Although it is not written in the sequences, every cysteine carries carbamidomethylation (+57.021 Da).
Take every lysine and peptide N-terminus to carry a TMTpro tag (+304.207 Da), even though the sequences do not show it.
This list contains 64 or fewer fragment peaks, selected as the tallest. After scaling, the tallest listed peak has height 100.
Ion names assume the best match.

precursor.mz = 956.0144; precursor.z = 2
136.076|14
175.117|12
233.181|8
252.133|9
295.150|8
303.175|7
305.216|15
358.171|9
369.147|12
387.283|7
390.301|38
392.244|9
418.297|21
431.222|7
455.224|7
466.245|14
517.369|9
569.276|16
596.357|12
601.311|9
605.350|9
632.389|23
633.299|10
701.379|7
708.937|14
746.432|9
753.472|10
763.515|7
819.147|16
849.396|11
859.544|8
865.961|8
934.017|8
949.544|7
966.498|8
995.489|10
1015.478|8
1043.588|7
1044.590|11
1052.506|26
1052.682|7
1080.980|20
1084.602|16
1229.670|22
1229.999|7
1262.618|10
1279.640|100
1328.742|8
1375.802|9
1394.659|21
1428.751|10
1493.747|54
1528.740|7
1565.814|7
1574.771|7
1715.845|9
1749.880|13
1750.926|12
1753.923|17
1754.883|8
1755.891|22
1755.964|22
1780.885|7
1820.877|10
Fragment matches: 175.117 (y1 +R), 303.175 (y2 +Q), 466.245 (y3 +Y), 995.489 (y9), 1052.506 (y10 +G), 1279.640 (y12 +NL), 1394.659 (y13 +D), 1493.747 (y14 +V), 418.297 (b1 +I), 517.369 (b2 +V), 632.389 (b3 +D), 746.432 (b4 +N), 1262.618 (y12-NH3), 1428.751 (b12-NH3), 390.301 (a1), 136.076 (imm(Y))
Proposed sequence: IVDNLGASGNSLYQR
Confidence: secure, 99%
Molecular formula: C76[13C]7H136N22[15N]2O27 | Monoisotopic mass: 1910.0182 Da | Species: Homo sapiens

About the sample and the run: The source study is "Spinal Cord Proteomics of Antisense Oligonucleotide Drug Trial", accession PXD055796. Organism: Homo sapiens. The peptides result from digestion with trypsin. Setup: Orbitrap Astral, HCD.